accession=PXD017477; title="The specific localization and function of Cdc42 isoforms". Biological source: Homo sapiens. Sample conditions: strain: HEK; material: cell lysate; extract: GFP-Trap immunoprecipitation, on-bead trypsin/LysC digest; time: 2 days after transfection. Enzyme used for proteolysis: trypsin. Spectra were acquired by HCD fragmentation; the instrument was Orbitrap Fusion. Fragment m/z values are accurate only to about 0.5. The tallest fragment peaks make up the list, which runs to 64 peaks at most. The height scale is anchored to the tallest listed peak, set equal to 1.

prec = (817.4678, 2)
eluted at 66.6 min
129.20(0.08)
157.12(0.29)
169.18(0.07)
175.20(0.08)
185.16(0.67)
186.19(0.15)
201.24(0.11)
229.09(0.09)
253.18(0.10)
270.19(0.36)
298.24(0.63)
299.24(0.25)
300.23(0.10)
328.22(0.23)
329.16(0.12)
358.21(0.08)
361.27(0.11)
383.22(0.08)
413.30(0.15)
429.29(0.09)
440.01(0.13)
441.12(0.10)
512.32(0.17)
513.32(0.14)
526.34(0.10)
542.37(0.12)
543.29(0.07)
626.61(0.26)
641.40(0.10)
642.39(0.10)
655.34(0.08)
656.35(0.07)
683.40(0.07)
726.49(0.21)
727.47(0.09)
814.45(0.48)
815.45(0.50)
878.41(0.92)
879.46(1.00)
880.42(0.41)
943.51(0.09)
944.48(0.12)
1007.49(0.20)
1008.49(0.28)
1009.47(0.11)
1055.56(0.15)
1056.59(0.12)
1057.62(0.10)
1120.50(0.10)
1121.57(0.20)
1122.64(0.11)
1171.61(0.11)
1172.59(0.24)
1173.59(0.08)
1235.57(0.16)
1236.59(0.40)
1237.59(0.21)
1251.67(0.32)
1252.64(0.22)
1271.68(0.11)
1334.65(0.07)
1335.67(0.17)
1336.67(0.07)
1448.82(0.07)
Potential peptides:
  LNADVLKTAEKLYR	0.85
  anything else	0.15
Chemical formula: C73H124N20O22 | Calculated monoisotopic mass: 1632.9199 Da | Precursor mass error: +0.7 ppm | Backbone bonds with an ion: 6 of 13 | From protein: GTPase-activating protein and VPS9 domain-containing protein 1 (GAPVD1, Q14C86) | Protein positions: 30-43 | Taxon: Homo sapiens | Measured neutral mass: 1632.921 Da | Order taken from the database: L1-A3, D4-V5, T8-E10, K11-Y13
Fragment assignments:
129.20(0.08) (none)
157.12(0.29) (y1-H2O)
169.18(0.07) (none)
175.20(0.08) (y1)
185.16(0.67) (none)
186.19(0.15) (none)
201.24(0.11) (none)
229.09(0.09) (none)
253.18(0.10) (none)
270.19(0.36) (none)
298.24(0.63) (none)
299.24(0.25) (none)
300.23(0.10) (none)
328.22(0.23) (none)
329.16(0.12) (none)
358.21(0.08) (none)
361.27(0.11) (none)
383.22(0.08) (none)
413.30(0.15) (none)
429.29(0.09) (none)
440.01(0.13) (none)
441.12(0.10) (none)
512.32(0.17) (none)
513.32(0.14) (none)
526.34(0.10) (none)
542.37(0.12) (none)
543.29(0.07) (none)
626.61(0.26) (none)
641.40(0.10) (none)
642.39(0.10) (none)
655.34(0.08) (none)
656.35(0.07) (none)
683.40(0.07) (none)
726.49(0.21) (none)
727.47(0.09) (none)
814.45(0.48) (none)
815.45(0.50) (none)
878.41(0.92) (none)
879.46(1.00) (none)
880.42(0.41) (y7)
943.51(0.09) (none)
944.48(0.12) (none)
1007.49(0.20) (none)
1008.49(0.28) (y8)
1009.47(0.11) (y8 iso1)
1055.56(0.15) (b10)
1056.59(0.12) (b10 iso1)
1057.62(0.10) (none)
1120.50(0.10) (none)
1121.57(0.20) (y9)
1122.64(0.11) (y9 iso1)
1171.61(0.11) (none)
1172.59(0.24) (none)
1173.59(0.08) (none)
1235.57(0.16) (none)
1236.59(0.40) (none)
1237.59(0.21) (none)
1251.67(0.32) (none)
1252.64(0.22) (none)
1271.68(0.11) (none)
1334.65(0.07) (none)
1335.67(0.17) (y11)
1336.67(0.07) (y11 iso1)
1448.82(0.07) (none)